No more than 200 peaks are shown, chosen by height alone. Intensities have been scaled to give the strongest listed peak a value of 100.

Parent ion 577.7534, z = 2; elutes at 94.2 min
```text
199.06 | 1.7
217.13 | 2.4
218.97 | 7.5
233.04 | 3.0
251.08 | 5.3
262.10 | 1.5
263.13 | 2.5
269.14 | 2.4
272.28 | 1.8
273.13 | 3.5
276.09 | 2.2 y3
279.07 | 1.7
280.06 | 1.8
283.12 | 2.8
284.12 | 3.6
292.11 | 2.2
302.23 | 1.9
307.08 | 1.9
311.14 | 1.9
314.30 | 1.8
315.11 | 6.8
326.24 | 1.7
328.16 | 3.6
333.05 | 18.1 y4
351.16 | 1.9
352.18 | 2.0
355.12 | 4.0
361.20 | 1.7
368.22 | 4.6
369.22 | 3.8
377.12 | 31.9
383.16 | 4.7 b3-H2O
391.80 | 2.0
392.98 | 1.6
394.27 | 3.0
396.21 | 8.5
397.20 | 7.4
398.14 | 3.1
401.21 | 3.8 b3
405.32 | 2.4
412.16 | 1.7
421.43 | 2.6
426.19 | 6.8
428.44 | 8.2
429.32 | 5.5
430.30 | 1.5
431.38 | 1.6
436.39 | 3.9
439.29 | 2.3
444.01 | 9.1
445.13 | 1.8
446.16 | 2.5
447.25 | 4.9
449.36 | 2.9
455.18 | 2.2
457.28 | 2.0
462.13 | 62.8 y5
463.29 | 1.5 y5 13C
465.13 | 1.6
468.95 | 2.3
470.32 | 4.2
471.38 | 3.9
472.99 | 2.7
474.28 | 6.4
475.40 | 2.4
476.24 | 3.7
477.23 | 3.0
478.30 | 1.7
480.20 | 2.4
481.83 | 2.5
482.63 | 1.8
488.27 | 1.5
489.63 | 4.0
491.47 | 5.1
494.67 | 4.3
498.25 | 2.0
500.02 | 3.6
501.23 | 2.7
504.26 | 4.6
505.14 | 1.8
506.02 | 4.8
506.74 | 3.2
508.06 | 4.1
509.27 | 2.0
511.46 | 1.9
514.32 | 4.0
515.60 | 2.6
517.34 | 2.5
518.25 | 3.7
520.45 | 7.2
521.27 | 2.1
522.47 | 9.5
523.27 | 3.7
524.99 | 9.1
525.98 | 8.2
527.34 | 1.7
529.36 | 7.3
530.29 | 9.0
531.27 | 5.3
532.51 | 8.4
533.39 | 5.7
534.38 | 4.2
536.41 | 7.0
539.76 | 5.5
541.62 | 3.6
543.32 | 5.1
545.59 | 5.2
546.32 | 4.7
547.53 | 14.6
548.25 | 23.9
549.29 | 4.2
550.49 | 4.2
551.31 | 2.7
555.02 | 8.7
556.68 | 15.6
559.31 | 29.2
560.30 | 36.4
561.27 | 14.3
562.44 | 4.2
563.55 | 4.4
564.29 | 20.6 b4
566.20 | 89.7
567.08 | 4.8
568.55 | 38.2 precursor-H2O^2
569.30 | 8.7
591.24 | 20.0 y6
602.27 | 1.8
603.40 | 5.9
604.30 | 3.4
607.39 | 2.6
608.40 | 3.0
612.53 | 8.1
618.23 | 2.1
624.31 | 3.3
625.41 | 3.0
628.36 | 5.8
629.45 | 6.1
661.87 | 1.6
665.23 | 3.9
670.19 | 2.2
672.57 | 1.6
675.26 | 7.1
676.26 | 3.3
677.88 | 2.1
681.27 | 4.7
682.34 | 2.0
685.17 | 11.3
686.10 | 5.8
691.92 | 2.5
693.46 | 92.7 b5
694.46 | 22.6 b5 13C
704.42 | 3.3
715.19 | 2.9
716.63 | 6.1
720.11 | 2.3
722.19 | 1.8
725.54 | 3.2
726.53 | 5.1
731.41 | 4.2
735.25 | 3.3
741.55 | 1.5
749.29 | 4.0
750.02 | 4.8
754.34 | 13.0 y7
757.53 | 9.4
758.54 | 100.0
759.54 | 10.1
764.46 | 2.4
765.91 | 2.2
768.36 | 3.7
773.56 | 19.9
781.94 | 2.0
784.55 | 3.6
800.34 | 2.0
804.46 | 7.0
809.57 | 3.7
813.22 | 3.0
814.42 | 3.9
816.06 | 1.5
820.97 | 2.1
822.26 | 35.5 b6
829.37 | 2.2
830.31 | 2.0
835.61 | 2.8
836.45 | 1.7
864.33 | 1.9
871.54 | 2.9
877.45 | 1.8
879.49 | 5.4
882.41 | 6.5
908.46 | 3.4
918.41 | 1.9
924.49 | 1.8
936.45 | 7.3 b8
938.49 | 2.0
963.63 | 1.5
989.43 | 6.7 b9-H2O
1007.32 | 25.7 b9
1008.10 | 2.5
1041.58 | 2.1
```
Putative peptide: LTWYEEGGAE
Confidence: 99%
Modified residues: none
Molecular formula: C52H71N11O19
Monoisotopic mass: 1153.4928 Da
Mass error: -0.5 ppm
Share of listed intensity explained: 27%
Bonds covered: 7 of 9
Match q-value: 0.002
Neutral mass: 1153.492 Da
Peptide ends: one end was not made by the enzyme
Order not shown by the fragments: L1-W3

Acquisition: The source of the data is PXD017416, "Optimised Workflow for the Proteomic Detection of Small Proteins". Experimental condition: organism: Bacillus subtilis; strain: 168 trp+; material: cells; extract: Arg-C digest; method: LTQ Orbitrap Elite, CID. Acquired with CID fragmentation. Fragment m/z values are accurate only to about 0.5.